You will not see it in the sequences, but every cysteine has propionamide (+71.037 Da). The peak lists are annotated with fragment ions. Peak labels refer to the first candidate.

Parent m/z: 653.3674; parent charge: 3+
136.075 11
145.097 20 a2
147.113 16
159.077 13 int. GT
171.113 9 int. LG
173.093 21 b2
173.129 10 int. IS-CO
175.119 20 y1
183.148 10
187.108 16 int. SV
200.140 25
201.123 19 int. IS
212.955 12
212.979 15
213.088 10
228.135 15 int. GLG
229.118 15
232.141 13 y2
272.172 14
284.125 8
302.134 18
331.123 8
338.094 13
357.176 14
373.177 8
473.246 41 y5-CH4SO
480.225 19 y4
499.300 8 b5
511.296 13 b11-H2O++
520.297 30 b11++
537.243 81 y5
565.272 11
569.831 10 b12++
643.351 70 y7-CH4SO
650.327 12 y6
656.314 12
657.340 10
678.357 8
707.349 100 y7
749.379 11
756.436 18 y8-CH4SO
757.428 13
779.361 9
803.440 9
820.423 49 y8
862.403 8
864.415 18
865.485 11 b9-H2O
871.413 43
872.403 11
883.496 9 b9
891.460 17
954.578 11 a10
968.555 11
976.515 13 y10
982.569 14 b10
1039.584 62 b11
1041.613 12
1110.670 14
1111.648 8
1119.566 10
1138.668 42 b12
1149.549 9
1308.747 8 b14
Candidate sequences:
1) TALGRPISSVGVLGLGTM[+15.9949]GR [99%]
Molecular formula: C83H148N26O26S
Bond coverage: 12 of 19
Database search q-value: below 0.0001
Source protein: Peroxisomal bifunctional enzyme (EHHADH, A0AAA9SND8)
Taxon: Bos taurus
Neutral mass: 1957.080 Da

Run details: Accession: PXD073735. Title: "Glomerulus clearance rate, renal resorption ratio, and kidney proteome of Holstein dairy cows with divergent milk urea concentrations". Organism: Bos taurus. Conditions of this sample: strain: German Holstein; material: kidney cortex and medulla; medium: total mixed ration, 15% crude protein. The enzyme used for digestion was trypsin. These spectra were measured on Q Exactive HF.